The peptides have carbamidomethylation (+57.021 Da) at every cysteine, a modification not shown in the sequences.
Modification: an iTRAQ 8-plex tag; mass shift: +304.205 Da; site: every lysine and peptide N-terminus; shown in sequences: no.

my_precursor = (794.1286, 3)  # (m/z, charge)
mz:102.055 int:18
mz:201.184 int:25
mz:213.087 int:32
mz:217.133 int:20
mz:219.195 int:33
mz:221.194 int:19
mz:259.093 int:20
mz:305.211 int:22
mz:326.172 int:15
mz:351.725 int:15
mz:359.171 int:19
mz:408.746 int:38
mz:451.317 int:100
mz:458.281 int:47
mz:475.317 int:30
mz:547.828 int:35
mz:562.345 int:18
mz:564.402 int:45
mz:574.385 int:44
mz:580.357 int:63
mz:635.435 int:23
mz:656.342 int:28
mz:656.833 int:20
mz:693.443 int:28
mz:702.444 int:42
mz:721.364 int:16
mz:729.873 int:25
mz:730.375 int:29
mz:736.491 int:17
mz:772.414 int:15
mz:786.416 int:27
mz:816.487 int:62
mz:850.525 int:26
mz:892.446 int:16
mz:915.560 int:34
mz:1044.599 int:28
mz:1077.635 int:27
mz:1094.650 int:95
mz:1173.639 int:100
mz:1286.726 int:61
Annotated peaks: y1 = 451.32, y2 = 564.40, y3 = 635.44, y4 = 736.49, y5 = 850.53, y7 = 1094.65, y7^2+ = 547.83, b2 = 475.32, b3 = 574.39, b4 = 702.44, b5 = 816.49, b6 = 915.56, b7 = 1044.60, b8 = 1173.64, b9 = 1286.73, int(EE) = 259.09, int(PFN) = 359.17, Imm-E = 102.06, cleaved tag = 305.21
Peptide: GLVQNVEELPFNTALK
P(correct): 0.99
Explained intensity: 60% | Bonds covered: 13 of 15 | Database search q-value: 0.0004 | Protein: C-terminal processing peptidase (PHATRDRAFT_49652, B7GBC3) | Protein positions: 572-587 | Stretches of unproven order: G1-L2, P10-F11

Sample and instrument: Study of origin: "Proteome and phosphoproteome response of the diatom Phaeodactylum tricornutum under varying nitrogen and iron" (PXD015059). Material from Phaeodactylum tricornutum was analysed. The sample: material: cells. The proteins underwent trypsin digestion. Instrument = LTQ Orbitrap Velos.